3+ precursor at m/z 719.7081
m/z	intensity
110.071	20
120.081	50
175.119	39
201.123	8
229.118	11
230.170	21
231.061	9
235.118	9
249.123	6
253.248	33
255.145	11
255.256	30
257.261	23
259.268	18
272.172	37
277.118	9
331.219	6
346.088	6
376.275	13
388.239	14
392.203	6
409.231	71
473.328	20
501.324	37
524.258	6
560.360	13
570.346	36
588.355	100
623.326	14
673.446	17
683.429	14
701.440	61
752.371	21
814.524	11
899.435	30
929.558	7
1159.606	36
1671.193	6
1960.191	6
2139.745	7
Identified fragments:
110.071  immonium H
120.081  immonium F
175.119  y1
201.123  int LS
229.118  int LD
230.170  cleaved tag
231.061  int DD
235.118  int HP
249.123  int FE-CO
255.145  y2-NH3
272.172  y2
277.118  int FE
331.219  b1
346.088  int DDD
388.239  b2
392.203  y3-NH3
409.231  y3
473.328  a3
501.324  b3
524.258  y4
560.360  a4
570.346  b4-H2O
588.355  b4
623.326  y5
673.446  a5
683.429  b5-H2O
701.440  b5
752.371  y6
814.524  b6
899.435  y7
929.558  b7
1159.606  b9
Peptide: (+229.16)-TGLSILDDDVFEVDHPR
Confidence: 99%
Modifications: a TMT 6/10/11-plex tag on the N-terminus; Theoretical neutral mass: 2156.0953 Da; Mass error: +3.3 ppm; Share of listed intensity explained: 85%; Bonds covered: 15 of 16; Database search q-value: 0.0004; Protein match: COP9 signalosome complex subunit 3 (KIW84_012181, A0A9D5BGX5); Location: 159-175; Organism: Pisum sativum; Precursor neutral mass: 2156.102 Da

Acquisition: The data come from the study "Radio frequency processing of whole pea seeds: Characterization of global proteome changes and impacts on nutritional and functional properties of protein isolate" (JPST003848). Source organism: Lathyrus oleraceus subsp. oleraceus. Experimental condition: material: seed protein isolate. Protease used: trypsin. Data were collected on Q Exactive.